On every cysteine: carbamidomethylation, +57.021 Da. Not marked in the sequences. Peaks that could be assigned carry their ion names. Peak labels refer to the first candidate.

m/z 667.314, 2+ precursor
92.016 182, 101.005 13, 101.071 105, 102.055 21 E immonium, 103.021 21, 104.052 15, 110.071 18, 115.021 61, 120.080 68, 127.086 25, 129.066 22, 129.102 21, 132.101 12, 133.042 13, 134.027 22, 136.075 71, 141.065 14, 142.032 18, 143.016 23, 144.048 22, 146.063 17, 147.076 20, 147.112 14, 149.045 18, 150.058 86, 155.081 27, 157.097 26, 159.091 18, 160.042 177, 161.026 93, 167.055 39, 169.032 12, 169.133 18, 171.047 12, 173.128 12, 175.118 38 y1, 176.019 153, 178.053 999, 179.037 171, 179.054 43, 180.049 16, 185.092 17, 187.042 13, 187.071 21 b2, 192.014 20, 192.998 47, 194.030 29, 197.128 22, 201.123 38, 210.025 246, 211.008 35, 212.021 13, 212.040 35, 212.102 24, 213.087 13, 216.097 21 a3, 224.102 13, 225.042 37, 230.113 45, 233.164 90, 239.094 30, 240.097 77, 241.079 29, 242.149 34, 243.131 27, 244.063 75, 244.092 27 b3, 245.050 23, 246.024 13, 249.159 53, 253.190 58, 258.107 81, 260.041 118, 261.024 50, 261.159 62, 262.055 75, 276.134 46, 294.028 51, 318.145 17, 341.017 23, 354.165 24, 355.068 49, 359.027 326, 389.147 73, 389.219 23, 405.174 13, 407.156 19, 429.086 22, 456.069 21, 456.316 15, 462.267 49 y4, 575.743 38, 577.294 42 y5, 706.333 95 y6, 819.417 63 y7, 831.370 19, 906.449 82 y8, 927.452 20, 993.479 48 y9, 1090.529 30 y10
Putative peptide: ADGPSSLEDSLSR (probable)
Molecular formula: C53H88N16O24; Explained intensity: 10%; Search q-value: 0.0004; Protein match: Centrosomal protein of 72 kDa (Cep72, Q9D3R3); Species: Mus musculus; Precursor neutral mass: 1332.613 Da

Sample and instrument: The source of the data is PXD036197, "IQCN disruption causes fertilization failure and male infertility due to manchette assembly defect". The sample is from Mus musculus. Experimental condition: strain: C57BL/6J; material: testis; time: 8 weeks of age; extract: calmodulin immunoprecipitation eluate. The digestion used trypsin. The instrument used was Q Exactive HF. Fragment m/z values are singly charged equivalents where a charge could be assigned, and as recorded otherwise.